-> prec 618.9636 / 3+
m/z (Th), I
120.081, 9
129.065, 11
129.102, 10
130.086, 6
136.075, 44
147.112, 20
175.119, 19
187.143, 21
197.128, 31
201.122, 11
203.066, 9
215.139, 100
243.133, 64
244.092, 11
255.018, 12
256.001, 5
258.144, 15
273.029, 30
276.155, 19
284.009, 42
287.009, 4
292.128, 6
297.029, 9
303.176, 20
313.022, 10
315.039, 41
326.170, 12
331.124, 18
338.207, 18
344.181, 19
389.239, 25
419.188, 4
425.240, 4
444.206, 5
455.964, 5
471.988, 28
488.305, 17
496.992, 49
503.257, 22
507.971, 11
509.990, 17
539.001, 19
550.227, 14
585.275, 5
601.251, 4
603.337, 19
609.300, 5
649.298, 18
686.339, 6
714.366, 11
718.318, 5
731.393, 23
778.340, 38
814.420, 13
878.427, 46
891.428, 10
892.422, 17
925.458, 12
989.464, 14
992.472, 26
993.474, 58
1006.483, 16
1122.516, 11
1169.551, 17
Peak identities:
ion	m/z
y1	147.112
y2	276.155
y3	389.239
y4	488.305
y5	603.337
y6	731.393
y7	878.427
y8	1006.483
y9	1169.551
y9++	585.275
y10++	649.298
b2	243.133
b6	686.339
y1-H2O	129.102
y1-NH3	130.086
y2-H2O	258.144
y6-NH3	714.366
y8-NH3	989.464
b3-H2O	338.207
b4-H2O	425.240
a2	215.139
int LS	201.122
int SD	203.066
int DQ	244.092
int QY	292.128
int SDQ	331.124
int LSDQ	444.206
imm(Y)	136.075
Candidate: EILSDQYQM[+15.9949]QDVLEK
Estimated confidence: confident
Mass error: -1.5 ppm
Explained intensity: 46%
Cleavages seen: 11 of 14
Source protein: Spindle and centriole-associated protein 1 (SPICE1, Q8N0Z3)
Residues: 97-111
Precursor neutral mass: 1853.869 Da
Order not fixed by the main ion series: E1-I2, L3-D5

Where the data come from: Sample source (organism): Homo sapiens. Digest: trypsin. The technique used to fragment the peptides was HCD.